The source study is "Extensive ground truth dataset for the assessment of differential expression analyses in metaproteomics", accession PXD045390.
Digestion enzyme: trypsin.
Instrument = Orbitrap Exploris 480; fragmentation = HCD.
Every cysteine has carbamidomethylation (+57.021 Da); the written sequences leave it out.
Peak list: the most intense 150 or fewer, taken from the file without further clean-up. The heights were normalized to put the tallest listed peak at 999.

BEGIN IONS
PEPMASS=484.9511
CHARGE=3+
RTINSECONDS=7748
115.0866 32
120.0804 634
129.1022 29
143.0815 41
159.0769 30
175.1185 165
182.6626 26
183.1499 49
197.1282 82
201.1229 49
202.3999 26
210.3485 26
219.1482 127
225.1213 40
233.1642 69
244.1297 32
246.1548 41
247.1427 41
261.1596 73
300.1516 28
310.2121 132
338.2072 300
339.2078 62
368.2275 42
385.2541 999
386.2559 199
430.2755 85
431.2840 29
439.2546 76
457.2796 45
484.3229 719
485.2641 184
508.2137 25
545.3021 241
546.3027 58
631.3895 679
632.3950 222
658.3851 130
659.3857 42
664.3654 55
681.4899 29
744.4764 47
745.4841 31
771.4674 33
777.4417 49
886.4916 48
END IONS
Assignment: AATPLIDILDALAR (confidence 0.99)
Mods: none; Chemical formula: C65H113N17O20; Matched intensity: 19%
Fragment annotation: 175.12 (y1), 246.15 (y2), 430.28 (y4), 545.30 (y5), 658.39 (y6), 771.47 (y7), 886.49 (y8), 143.08 (b2), 244.13 (b3), 664.37 (b7-H2O), 777.44 (b8-H2O), 115.09 (a2), 300.15 (LDA internal), 439.25 (PLID internal), 546.30 (y5 13C), 659.39 (y6 13C)